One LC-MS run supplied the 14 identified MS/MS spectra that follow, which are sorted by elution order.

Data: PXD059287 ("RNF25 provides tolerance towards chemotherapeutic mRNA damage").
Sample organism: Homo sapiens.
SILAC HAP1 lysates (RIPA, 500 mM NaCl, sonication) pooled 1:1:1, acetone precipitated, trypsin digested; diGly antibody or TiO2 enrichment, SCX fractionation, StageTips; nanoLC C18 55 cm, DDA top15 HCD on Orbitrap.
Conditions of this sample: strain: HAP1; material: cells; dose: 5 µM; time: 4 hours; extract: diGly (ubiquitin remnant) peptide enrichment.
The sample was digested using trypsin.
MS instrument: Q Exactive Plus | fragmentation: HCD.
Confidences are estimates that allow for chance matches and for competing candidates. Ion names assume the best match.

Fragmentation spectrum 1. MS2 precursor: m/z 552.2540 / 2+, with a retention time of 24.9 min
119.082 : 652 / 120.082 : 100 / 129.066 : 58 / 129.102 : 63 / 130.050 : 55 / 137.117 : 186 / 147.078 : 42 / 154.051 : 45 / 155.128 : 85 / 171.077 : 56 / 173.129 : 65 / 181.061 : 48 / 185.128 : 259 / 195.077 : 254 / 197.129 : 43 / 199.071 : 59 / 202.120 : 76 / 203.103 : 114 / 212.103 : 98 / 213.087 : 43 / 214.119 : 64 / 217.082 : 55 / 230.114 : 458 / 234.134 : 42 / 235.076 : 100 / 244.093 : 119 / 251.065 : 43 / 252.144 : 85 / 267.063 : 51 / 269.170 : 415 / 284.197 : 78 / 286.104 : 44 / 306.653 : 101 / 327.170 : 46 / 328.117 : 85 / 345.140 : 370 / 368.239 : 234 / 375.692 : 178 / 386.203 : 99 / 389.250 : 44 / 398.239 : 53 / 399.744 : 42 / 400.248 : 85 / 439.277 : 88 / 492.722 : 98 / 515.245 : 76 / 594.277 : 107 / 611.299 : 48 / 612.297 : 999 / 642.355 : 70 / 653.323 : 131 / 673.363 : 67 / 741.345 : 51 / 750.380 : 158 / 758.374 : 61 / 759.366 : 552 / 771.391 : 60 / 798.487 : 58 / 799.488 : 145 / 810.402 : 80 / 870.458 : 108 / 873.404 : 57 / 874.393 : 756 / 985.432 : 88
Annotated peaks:
120.082 → imm(F)
185.128 → y1
199.071 → int(ES-H2O)
202.120 → a2
212.103 → b2-H2O
213.087 → b2-NH3
217.082 → int(ES)
230.114 → b2
244.093 → int(QD)
306.653 → y5 2+
328.117 → b3-NH3
345.140 → b3
386.203 → y3
492.722 → y8-H2O 2+
515.245 → y4
612.297 → y5
759.366 → y6
874.393 → y7
985.432 → y8-NH3
First choice: TQDFPESNR(+10)
Posterior probability: 99%
Precursor mass error: +1.4 ppm
Share of listed intensity explained: 49%
Bond coverage: 6 of 8
Precursor neutral mass: 1102.493 Da
Residues the ladder does not order: T1-Q2, S7-N8

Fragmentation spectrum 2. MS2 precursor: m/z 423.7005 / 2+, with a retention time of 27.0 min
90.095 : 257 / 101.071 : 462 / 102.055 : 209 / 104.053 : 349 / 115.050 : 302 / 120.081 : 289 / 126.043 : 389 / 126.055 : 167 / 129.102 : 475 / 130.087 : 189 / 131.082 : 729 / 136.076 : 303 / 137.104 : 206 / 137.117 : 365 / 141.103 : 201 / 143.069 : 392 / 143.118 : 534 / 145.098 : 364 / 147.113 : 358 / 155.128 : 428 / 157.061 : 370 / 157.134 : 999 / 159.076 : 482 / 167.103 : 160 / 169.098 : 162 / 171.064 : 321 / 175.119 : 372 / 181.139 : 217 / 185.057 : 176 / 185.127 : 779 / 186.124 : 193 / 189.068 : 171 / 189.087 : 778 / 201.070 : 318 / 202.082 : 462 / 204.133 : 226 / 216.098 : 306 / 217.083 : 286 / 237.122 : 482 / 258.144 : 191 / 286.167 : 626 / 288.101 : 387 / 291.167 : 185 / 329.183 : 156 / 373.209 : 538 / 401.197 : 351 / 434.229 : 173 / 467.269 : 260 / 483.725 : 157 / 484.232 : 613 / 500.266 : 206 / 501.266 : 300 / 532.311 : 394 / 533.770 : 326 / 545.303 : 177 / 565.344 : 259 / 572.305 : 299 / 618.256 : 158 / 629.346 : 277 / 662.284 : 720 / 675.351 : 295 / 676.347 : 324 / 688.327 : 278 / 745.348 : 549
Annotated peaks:
104.053 → imm(M)
131.082 → a2
137.117 → y1-H2O
155.128 → y1
159.076 → b2
216.098 → b3
286.167 → y2
401.197 → y3
500.266 → y4
688.327 → y6
745.348 → y7
First choice: TGGMVDMK(+8)
Posterior probability: 99%
Precursor mass error: -0.3 ppm
Share of listed intensity explained: 21%
Bond coverage: 7 of 7
Precursor neutral mass: 845.386 Da
Residues the ladder does not order: none

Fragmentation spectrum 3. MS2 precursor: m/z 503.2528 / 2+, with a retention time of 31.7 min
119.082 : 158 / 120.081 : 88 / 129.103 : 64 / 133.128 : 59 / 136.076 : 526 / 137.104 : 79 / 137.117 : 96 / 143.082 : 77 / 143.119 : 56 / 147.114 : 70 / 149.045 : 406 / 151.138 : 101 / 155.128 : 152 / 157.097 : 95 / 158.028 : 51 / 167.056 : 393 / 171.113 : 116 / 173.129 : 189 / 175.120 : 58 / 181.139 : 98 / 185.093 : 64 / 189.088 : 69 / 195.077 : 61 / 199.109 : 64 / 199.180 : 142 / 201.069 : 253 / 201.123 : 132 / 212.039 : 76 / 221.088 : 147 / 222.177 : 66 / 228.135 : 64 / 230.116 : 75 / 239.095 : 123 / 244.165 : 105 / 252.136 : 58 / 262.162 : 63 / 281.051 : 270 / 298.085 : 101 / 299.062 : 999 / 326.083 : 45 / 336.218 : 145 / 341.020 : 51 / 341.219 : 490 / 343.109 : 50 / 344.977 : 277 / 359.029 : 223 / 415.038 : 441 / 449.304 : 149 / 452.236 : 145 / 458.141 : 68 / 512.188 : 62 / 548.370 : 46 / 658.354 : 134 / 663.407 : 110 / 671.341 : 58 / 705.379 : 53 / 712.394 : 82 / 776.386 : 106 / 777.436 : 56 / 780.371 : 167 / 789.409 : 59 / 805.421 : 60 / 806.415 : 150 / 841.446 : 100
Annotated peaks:
133.128 → y1-H2O
151.138 → y1
201.069 → a1
222.177 → y2
326.083 → b2-NH3
336.218 → y3
343.109 → b2
449.304 → y4
458.141 → b3
548.370 → y5
663.407 → y6
777.436 → y7
First choice: C[+125.0477]NDVINAK[+4.0251]
Posterior probability: 90%
Precursor neutral mass: 1004.491 Da

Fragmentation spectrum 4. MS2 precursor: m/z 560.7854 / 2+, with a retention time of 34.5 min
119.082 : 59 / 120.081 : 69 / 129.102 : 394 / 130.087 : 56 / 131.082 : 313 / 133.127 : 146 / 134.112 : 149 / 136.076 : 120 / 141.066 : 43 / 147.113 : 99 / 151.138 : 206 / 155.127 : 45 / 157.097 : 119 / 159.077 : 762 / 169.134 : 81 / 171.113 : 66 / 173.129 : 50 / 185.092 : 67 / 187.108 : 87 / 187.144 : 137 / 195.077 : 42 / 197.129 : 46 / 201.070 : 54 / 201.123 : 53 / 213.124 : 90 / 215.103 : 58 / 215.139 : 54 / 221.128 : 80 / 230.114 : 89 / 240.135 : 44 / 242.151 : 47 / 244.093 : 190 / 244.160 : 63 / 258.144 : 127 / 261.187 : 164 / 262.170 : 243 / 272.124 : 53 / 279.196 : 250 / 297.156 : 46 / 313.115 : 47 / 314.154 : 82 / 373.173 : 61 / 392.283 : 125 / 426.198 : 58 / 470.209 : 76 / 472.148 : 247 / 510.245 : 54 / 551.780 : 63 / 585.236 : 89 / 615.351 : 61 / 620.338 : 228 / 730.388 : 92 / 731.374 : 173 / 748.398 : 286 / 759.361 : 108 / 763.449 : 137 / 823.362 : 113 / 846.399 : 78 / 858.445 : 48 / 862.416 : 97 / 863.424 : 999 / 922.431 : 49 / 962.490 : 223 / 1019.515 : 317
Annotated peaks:
129.102 → int(GV-CO)
131.082 → a2
133.127 → y1-H2O
134.112 → y1-NH3
141.066 → b2-H2O
151.138 → y1
157.097 → int(GV)
159.077 → b2
187.108 → int(VD-CO)
215.103 → int(VD)
240.135 → b3-H2O
242.151 → int(IQ)
244.093 → int(DQ)
258.144 → b3
261.187 → y2-H2O
262.170 → y2-NH3
272.124 → int(GVD)
279.196 → y2
373.173 → b4
392.283 → y3
470.209 → int(QC[+125.0477]I)
472.148 → int(DQC[+125.0477])
551.780 → precursor-H2O 2+
585.236 → int(DQC[+125.0477]I)
620.338 → y4
731.374 → y5-NH3
748.398 → y5
846.399 → y6-NH3
863.424 → y6
962.490 → y7
1019.515 → y8
First choice: TGVDQC[+125.0477]IQK[+4.0251]
Posterior probability: 90%
Precursor neutral mass: 1119.556 Da

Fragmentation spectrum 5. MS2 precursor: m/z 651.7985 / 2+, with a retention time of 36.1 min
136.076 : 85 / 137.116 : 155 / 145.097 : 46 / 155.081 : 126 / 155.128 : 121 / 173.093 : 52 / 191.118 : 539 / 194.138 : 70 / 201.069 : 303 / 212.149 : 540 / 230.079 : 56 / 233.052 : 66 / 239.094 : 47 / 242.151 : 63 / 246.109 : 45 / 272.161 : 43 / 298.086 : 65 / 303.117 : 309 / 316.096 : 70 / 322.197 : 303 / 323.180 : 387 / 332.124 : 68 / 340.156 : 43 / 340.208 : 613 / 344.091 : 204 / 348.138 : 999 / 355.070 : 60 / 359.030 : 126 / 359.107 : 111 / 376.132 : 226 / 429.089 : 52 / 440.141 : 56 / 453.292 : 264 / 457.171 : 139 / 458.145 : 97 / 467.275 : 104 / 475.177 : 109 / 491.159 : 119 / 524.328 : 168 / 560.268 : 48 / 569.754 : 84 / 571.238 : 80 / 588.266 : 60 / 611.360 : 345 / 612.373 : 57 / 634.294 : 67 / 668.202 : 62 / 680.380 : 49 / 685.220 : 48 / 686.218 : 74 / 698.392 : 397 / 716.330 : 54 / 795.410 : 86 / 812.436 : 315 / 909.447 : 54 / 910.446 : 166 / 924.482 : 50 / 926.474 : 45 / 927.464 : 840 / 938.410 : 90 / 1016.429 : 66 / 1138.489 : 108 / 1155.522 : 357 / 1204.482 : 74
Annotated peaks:
137.116 → y1-H2O
155.128 → y1
194.138 → y2-H2O
212.149 → y2
230.079 → int(DN)
242.151 → int(IQ)
246.109 → int(SSA)
272.161 → int(SAI)
316.096 → int(C[+125.0477]D-CO)
322.197 → y3-H2O
323.180 → y3-NH3
340.208 → y3
344.091 → int(C[+125.0477]D)
348.138 → a2
376.132 → b2
453.292 → y4
491.159 → b3
524.328 → y5
569.754 → y10-NH3 2+
611.360 → y6
680.380 → y7-H2O
698.392 → y7
795.410 → y8-NH3
812.436 → y8
909.447 → y9-H2O
927.464 → y9
1138.489 → y10-NH3
1155.522 → y10
First choice: FC[+125.0477]DNSSAIQGK[+8.0142]
Posterior probability: 90%
Precursor neutral mass: 1301.582 Da

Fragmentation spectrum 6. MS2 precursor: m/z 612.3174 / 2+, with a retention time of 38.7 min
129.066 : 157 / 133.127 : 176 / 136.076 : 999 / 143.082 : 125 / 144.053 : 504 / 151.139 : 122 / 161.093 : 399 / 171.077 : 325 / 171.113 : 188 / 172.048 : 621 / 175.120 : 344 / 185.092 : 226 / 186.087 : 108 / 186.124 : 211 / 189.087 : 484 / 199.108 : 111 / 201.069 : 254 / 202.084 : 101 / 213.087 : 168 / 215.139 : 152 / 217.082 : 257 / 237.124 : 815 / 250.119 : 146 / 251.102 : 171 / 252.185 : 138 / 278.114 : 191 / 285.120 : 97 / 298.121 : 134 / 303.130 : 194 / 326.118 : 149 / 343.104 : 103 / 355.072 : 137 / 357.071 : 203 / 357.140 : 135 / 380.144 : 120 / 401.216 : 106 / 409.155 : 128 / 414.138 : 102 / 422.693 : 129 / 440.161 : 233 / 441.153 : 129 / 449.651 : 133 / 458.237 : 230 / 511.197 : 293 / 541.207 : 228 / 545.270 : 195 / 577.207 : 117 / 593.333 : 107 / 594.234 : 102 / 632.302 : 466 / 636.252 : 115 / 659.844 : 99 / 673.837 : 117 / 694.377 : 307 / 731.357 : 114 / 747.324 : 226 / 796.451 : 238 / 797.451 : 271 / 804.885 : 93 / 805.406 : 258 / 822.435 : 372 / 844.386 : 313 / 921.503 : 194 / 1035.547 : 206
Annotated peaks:
133.127 → y1-H2O
151.139 → y1
161.093 → a2
171.077 → b2-H2O
189.087 → b2
252.185 → y2
285.120 → b3-H2O
303.130 → b3
593.333 → y4
694.377 → y5
805.406 → y6-NH3
822.435 → y6
921.503 → y7
1035.547 → y8
First choice: TSNVQTC[+125.0477]LTK[+4.0251]
Posterior probability: 90%
Precursor neutral mass: 1222.620 Da

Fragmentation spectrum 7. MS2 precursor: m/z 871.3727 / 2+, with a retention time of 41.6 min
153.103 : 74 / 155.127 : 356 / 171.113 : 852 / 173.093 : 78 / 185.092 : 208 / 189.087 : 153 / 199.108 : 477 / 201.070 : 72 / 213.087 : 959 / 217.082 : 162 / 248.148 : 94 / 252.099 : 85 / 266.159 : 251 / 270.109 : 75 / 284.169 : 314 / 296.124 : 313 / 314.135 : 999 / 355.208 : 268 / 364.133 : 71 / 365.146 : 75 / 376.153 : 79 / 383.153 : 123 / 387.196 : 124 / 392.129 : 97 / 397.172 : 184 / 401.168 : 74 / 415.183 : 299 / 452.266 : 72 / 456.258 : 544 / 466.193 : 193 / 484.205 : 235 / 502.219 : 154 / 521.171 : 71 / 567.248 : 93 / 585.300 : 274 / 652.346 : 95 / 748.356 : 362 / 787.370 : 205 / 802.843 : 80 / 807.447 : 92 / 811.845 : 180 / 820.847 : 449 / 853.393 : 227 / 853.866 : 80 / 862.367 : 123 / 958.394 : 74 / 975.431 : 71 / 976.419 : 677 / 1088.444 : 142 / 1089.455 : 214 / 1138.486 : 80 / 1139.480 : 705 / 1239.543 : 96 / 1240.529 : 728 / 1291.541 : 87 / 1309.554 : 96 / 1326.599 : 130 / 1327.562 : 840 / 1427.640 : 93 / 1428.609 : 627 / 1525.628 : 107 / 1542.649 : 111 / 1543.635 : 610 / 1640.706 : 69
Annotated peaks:
155.127 → y1
171.113 → a2
173.093 → int(TA)
185.092 → int(PD-CO)
189.087 → int(TS)
199.108 → b2
213.087 → int(PD)
217.082 → int(DT)
266.159 → y2-H2O
284.169 → y2
296.124 → b3-H2O
314.135 → b3
355.208 → y3
364.133 → int(YC[+125.0477]-CO)
392.129 → int(YC[+125.0477])
397.172 → b4-H2O
401.168 → int(PDTS)
415.183 → b4
456.258 → y4
484.205 → b5-H2O
502.219 → b5
521.171 → int(C[+125.0477]YE)
585.300 → y5
748.356 → y6
811.845 → y13-H2O 2+
820.847 → y13 2+
862.367 → precursor-H2O 2+
976.419 → y7
1139.480 → y8
1240.529 → y9
1309.554 → y10-H2O
1327.562 → y10
1428.609 → y11
1525.628 → y12-H2O
1543.635 → y12
First choice: TPDTSTYC[+125.0477]YETAEK[+8.0142]
Posterior probability: 90%
Precursor neutral mass: 1740.731 Da

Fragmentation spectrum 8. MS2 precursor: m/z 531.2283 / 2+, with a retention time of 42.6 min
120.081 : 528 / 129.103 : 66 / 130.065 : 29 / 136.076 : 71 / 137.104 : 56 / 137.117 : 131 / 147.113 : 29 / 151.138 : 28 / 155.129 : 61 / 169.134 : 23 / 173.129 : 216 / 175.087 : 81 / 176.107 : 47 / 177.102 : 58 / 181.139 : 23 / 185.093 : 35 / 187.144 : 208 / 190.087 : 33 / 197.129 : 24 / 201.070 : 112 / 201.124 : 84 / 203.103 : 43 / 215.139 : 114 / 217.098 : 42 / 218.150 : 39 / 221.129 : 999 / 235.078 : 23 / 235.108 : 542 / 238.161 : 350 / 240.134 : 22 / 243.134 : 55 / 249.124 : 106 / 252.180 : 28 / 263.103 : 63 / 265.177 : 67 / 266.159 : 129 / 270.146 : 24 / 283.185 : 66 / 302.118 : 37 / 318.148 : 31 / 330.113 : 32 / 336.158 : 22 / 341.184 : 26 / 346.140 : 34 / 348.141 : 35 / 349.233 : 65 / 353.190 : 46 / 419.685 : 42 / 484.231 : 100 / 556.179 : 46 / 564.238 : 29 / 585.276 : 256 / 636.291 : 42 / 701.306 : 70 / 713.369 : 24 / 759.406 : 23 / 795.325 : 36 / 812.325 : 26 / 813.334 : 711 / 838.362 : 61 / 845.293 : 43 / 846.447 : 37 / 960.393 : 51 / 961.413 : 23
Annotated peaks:
120.081 → imm(F)
181.139 → y1
221.129 → a2
238.161 → y2
249.124 → b2
302.118 → int(C[+125.0477]T-CO)
330.113 → int(C[+125.0477]T)
336.158 → y3-NH3
353.190 → y3
484.231 → y4
585.276 → y5
795.325 → y6-H2O
813.334 → y6
First choice: TFC[+125.0477]TMDGR[+6.0201]
Posterior probability: 90%
Precursor neutral mass: 1060.442 Da

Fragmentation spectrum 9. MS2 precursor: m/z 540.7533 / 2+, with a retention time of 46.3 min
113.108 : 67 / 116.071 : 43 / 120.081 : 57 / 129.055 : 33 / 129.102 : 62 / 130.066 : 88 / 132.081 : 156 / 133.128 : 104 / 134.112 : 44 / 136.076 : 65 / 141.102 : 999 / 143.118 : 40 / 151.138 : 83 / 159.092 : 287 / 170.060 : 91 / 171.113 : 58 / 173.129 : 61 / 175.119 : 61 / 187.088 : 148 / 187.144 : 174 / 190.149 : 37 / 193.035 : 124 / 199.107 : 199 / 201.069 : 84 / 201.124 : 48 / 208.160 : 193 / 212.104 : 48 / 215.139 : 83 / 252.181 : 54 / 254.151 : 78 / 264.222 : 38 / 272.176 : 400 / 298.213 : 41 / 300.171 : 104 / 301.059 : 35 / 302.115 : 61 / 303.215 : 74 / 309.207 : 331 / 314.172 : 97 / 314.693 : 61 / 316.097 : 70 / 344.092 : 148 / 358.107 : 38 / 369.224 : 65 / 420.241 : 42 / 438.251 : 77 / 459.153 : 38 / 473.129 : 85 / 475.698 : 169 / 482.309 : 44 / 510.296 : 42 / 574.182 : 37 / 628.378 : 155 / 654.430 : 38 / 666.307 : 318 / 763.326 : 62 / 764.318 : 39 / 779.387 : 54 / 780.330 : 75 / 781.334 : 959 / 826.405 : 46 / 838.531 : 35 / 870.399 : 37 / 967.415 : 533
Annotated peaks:
133.128 → y1-H2O
134.112 → y1-NH3
151.138 → y1
159.092 → imm(W)
190.149 → y2-H2O
208.160 → y2
272.176 → a2
300.171 → b2
302.115 → int(WD)
309.207 → y3
316.097 → int(DC[+125.0477]-CO)
344.092 → int(DC[+125.0477])
358.107 → int(C[+125.0477]E)
420.241 → y4-H2O
438.251 → y4
459.153 → int(C[+125.0477]ET)
475.698 → y7-NH3 2+
574.182 → int(DC[+125.0477]ET)
666.307 → y5
763.326 → y6-H2O
781.334 → y6
967.415 → y7
First choice: LWDC[+125.0477]ETGK[+4.0251]
Posterior probability: 90%
Precursor neutral mass: 1079.492 Da

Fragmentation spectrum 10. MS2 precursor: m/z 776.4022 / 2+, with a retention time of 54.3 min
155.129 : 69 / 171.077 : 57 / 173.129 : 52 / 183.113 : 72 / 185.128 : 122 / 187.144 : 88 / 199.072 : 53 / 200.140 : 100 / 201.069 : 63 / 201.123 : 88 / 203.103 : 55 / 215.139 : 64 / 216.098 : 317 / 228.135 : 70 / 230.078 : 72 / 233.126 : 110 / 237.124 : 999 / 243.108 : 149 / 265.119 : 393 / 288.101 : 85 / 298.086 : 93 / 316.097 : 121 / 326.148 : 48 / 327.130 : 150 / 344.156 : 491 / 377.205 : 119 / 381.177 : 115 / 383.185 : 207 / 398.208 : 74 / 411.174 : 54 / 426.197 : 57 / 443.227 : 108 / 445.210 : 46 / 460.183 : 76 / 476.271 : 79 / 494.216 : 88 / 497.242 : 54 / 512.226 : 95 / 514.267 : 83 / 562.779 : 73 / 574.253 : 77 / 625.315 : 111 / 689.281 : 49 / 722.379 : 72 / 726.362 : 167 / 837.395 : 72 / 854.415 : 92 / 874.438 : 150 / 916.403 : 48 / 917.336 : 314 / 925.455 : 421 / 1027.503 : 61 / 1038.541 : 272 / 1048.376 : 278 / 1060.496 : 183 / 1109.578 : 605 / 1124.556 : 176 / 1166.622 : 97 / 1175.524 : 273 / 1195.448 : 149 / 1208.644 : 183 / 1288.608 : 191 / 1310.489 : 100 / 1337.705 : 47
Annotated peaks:
155.129 → y1
199.072 → b2-NH3
216.098 → b2
326.148 → b3-H2O
327.130 → b3-NH3
344.156 → b3
383.185 → y2
426.197 → b4-NH3
443.227 → b4
494.216 → y3-H2O
497.242 → b5-NH3
512.226 → y3
514.267 → b5
625.315 → y4
726.362 → y5
837.395 → y6-NH3
854.415 → y6
925.455 → y7
1038.541 → y8
1109.578 → y9
1208.644 → y10
First choice: TNQVAIAQTLEC[+125.0477]K[+8.0142]
Posterior probability: 90%
Precursor neutral mass: 1550.790 Da

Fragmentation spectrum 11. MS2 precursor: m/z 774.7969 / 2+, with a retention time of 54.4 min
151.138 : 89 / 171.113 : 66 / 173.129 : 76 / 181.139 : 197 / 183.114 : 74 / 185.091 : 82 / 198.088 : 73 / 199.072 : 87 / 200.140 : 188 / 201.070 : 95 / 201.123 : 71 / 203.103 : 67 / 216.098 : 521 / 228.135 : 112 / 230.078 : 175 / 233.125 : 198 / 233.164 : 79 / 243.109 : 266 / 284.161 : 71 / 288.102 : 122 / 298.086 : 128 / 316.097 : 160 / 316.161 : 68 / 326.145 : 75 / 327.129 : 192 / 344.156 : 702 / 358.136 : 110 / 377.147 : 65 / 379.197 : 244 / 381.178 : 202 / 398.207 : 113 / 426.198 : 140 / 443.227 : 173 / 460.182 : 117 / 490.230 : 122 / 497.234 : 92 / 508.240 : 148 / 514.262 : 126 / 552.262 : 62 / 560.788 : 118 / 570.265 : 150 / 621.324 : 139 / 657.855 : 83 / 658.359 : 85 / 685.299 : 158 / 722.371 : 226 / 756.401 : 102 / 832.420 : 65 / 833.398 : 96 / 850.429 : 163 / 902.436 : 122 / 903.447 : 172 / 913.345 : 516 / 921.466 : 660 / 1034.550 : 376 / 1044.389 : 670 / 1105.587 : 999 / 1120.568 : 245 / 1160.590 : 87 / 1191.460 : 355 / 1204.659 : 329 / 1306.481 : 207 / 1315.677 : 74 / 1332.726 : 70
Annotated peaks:
181.139 → y1
243.109 → b3
358.136 → b4
377.147 → int(NDF)
570.265 → y4
685.299 → y5
913.345 → y6
1044.389 → y7
1191.460 → y8
1306.481 → y9
First choice: GANDFMC[+125.0477]DEMER[+6.0201]
Posterior probability: 90%
Precursor neutral mass: 1547.579 Da

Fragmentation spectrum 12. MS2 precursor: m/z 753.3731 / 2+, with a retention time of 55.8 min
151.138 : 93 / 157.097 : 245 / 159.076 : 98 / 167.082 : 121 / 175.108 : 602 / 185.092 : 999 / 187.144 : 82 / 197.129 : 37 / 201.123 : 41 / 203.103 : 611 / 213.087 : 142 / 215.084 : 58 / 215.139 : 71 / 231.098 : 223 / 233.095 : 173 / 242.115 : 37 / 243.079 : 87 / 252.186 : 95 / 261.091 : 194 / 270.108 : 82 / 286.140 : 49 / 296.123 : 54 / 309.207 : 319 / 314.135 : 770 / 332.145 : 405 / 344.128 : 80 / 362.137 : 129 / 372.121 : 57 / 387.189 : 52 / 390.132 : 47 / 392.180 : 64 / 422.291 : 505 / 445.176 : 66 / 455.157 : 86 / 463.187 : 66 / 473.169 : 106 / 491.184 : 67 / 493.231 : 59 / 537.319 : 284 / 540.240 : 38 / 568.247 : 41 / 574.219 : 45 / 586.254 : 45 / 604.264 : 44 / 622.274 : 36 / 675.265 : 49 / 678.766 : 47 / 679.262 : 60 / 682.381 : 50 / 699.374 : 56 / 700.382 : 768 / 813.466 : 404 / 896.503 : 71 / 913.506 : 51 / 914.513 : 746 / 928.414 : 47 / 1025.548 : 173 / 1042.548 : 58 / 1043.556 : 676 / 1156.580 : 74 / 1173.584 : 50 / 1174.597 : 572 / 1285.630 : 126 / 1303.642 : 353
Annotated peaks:
151.138 → y1
159.076 → int(GT)
175.108 → a2
185.092 → b2-H2O
187.144 → int(TI-CO)
197.129 → int(TI-H2O)
203.103 → b2
213.087 → int(TE-H2O)
215.139 → int(TI)
231.098 → int(TE)
233.095 → int(EM-CO)
243.079 → int(EM-H2O)
252.186 → y2
261.091 → int(EM)
286.140 → int(DLG)
309.207 → y3
314.135 → b3-H2O
332.145 → b3
344.128 → int(TEM-H2O)
362.137 → int(TEM)
372.121 → int(EME-H2O)
387.189 → int(DLGT)
390.132 → int(EME)
392.180 → int(IYD)
422.291 → y4
445.176 → b4-H2O
463.187 → b4
491.184 → int(TEME)
493.231 → int(TIYD)
537.319 → y5
574.219 → b5-H2O
675.265 → b6-H2O
700.382 → y6
813.466 → y7
896.503 → y8-H2O
914.513 → y8
1025.548 → y9-H2O
1043.556 → y9
1156.580 → y10-H2O
1174.597 → y10
1285.630 → y11-H2O
1303.642 → y11
First choice: TTEMETIYDLGTK(+4)
Posterior probability: 99%
Precursor mass error: +3.2 ppm
Share of listed intensity explained: 88%
Bond coverage: 11 of 12
Precursor neutral mass: 1504.732 Da
Residues the ladder does not order: none

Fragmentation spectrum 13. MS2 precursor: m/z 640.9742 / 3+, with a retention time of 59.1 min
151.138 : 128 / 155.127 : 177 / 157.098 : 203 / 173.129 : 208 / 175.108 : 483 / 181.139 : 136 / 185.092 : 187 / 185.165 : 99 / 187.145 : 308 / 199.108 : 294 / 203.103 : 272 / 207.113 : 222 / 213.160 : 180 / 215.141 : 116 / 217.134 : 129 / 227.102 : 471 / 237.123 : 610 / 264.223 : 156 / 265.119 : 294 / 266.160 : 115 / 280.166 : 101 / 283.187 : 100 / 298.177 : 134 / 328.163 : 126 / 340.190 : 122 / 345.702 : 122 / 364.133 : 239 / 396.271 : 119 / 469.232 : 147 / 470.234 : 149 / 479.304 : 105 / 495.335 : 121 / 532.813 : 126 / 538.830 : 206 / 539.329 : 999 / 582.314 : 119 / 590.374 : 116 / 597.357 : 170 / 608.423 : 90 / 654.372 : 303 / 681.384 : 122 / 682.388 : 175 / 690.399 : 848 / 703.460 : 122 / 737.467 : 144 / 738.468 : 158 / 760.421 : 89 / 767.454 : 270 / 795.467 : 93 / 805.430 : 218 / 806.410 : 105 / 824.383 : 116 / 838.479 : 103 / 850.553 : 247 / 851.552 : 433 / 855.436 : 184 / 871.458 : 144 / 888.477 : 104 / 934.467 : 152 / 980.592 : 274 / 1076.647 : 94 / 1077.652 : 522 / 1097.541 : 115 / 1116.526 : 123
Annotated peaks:
181.139 → y1
237.123 → a2
265.119 → b2
345.702 → y6 2+
479.304 → y4
690.399 → y6
805.430 → y7
824.383 → b7
934.467 → y8
1097.541 → y9
First choice: TYVDPFTYEDPNQAVR(+6)
Posterior probability: 90%
Precursor mass error: +0.6 ppm
Share of listed intensity explained: 20%
Bond coverage: 7 of 15
Precursor neutral mass: 1919.901 Da
Residues the ladder does not order: T1-Y2, V3-T7, P11-N12, Q13-V15

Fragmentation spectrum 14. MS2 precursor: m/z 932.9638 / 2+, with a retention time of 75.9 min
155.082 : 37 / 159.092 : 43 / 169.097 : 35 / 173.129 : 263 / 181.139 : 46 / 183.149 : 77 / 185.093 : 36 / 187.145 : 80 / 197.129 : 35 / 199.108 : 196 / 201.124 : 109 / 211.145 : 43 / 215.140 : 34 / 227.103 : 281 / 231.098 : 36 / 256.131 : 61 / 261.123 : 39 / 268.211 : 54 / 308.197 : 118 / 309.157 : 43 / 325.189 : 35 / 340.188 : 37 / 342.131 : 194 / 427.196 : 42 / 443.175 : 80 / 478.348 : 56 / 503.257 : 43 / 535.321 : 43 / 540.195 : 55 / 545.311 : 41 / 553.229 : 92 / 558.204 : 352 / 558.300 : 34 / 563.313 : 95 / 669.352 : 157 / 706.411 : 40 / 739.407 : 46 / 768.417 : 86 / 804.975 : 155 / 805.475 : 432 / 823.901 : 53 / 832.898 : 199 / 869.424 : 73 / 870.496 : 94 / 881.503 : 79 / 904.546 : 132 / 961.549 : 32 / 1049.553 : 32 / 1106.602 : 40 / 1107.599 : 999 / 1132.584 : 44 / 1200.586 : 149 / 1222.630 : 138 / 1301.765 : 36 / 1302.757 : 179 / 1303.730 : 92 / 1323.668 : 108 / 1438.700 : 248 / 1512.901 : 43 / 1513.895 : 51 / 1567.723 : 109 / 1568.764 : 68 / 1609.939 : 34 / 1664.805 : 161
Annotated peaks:
173.129 → a2
181.139 → y1
201.124 → b2
340.188 → int(PEL)
342.131 → int(PED)
443.175 → int(PEDT)
558.204 → int(PEDTD)
669.352 → y4
768.417 → y5
823.901 → y13-H2O 2+
832.898 → y13 2+
881.503 → y6
1107.599 → y8
1222.630 → y9
1323.668 → y10
1438.700 → y11
1567.723 → y12
1664.805 → y13
First choice: TVPEDTDPELVFLC[+125.0477]R[+6.0201]
Posterior probability: 90%
Precursor neutral mass: 1863.913 Da